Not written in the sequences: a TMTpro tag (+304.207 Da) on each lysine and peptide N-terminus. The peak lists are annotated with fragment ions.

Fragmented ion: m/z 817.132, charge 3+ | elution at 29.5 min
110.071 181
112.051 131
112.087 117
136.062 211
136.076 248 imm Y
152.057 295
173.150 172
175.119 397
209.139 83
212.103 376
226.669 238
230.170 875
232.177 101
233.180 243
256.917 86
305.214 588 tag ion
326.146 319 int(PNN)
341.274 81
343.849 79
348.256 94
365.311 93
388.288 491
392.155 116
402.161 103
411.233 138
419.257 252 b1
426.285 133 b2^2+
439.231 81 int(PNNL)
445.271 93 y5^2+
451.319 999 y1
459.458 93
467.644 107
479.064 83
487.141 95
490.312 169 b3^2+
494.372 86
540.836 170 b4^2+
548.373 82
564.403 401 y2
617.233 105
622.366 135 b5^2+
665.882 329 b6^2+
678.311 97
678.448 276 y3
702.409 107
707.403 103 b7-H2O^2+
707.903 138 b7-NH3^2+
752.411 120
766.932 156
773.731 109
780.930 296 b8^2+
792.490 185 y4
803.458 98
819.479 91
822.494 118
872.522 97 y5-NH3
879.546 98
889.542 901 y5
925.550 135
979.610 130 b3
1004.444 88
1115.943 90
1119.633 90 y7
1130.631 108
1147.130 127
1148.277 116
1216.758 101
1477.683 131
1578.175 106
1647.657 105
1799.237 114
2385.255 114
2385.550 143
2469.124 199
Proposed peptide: NKQTYSTEPNNLK (0.99)
Mods: only the fixed ones; Calculated mass: 2448.3794 Da; Bonds covered: 11 of 12; From protein: Large ribosomal subunit protein eL28 (RPL28, P46779); Location: 21-33; Taxon: Homo sapiens; Order taken from the database: T7-E8

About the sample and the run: Sample: Homo sapiens. Experimental condition: strain: LNCaP; material: nuclear lysate. The proteins had been digested by trypsin. The peptide ions were fragmented by HCD; the mass spectrometer was Orbitrap Exploris 480.